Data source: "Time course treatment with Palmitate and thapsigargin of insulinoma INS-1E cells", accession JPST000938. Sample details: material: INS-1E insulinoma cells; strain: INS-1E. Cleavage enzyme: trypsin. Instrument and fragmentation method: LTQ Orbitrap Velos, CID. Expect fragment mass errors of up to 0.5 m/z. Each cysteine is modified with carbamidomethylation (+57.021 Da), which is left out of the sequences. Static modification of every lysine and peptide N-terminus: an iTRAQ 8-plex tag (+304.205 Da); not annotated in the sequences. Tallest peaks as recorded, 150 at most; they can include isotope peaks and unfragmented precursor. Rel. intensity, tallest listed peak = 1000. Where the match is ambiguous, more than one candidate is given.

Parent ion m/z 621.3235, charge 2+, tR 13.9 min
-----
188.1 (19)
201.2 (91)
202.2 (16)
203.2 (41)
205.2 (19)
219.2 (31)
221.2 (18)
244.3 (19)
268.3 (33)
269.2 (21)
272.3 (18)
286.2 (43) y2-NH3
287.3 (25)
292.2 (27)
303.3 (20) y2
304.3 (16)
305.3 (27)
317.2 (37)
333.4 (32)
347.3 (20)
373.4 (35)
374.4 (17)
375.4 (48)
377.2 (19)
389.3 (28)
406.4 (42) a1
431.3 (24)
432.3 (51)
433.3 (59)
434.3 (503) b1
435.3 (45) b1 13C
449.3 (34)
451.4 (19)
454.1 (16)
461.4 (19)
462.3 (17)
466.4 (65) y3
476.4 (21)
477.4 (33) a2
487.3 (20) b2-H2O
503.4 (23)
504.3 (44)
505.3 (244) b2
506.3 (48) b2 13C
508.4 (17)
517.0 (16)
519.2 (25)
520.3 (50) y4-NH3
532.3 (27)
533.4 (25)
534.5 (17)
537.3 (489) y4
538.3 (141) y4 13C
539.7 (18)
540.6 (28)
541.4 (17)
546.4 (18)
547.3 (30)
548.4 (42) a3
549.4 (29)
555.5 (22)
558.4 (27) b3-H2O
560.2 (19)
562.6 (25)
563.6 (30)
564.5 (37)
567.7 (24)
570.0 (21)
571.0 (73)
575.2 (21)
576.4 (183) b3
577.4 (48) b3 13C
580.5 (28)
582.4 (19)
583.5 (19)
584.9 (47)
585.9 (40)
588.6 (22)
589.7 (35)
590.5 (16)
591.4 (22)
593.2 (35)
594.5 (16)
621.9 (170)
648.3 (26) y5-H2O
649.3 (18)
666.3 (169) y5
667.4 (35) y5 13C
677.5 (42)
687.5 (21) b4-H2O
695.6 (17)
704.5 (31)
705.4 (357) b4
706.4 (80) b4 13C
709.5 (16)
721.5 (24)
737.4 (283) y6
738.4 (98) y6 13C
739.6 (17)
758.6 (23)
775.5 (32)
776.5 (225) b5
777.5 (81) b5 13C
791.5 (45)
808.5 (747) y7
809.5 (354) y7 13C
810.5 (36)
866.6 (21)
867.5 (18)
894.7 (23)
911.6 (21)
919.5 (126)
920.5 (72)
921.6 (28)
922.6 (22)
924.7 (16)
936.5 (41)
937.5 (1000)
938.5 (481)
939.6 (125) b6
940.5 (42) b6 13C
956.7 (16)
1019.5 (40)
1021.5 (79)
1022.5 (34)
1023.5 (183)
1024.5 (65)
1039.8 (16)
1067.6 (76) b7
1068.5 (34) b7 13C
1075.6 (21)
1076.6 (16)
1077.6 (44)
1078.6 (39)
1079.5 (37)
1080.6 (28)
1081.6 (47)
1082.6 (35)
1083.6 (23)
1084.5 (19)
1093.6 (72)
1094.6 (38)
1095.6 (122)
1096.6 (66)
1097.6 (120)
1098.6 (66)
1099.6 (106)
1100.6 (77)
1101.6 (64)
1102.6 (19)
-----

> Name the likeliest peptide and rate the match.
EAAEAYQR 99%

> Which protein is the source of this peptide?
SKI3 subunit of superkiller complex (Skic3, D3ZL50, Rattus norvegicus), residues 998 to 1005 (other genes whose proteins hold it: 1).

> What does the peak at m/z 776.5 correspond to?
m/z: 776.5 | Ion: b5 | Description: the first 5 residues (EAAEA), charge 1+